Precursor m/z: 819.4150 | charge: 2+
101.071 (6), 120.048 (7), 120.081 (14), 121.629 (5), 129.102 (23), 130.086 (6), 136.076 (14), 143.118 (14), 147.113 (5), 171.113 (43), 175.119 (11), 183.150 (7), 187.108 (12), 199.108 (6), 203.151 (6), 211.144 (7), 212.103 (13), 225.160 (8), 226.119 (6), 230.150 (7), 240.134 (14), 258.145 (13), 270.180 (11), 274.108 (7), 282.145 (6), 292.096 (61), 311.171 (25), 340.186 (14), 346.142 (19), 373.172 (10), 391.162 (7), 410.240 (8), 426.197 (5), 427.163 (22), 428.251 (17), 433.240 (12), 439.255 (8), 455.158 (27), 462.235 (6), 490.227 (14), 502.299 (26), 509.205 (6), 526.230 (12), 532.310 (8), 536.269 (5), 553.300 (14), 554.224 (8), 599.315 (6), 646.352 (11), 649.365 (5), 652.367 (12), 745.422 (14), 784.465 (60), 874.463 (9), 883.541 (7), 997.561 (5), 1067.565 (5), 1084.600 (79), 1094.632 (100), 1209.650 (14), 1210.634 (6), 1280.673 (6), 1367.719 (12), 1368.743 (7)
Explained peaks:
147.113  y1+
433.240  y4+
532.310  y5+
646.352  y6+
745.422  y7+
874.463  y8+
1084.600  y10+
292.096  b3+
455.158  b4+
554.224  b5+
129.102  y1-H2O+
130.086  y1-NH3+
258.145  y2-NH3+
1067.565  y10-NH3+
391.162  b4-CH4SO+
490.227  b5-CH4SO+
427.163  a4+
526.230  a5+
340.186  internal PIE
439.255  internal VPIE
553.300  internal PIEVN
652.367  internal PIEVNV
101.071  Imm-Q
136.076  Imm-Y
Possible sequences:
1. SGM[Oxidation]YVPIEVNVSAQK | 99%
Modified residues: oxidation on M3
Formula: C71H116N18O24S
Explained intensity: 42%
Taxon: Sus scrofa
Precursor neutral mass: 1636.815 Da
Order taken from the database: S1-M3, P6-I7, S12-Q14
Probably co-isolated: VAVSADPNVPNVVVTR (2+, m/z 818.96): b2+ 171.113, y1+ 175.119, b3+ 270.180, b5+ 428.251, y7+ 784.465, y8+ 883.541, y10+ 1094.632, y13+ 1367.719

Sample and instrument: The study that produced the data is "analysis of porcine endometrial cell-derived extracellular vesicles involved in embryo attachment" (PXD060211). Sample species: Sus scrofa domesticus. Experimental condition: strain: primary endometrial cells; material: extracellular vesicles from cell culture medium; medium: DMEM without fetal bovine serum. The sample was digested using trypsin. Instrument used: Q Exactive.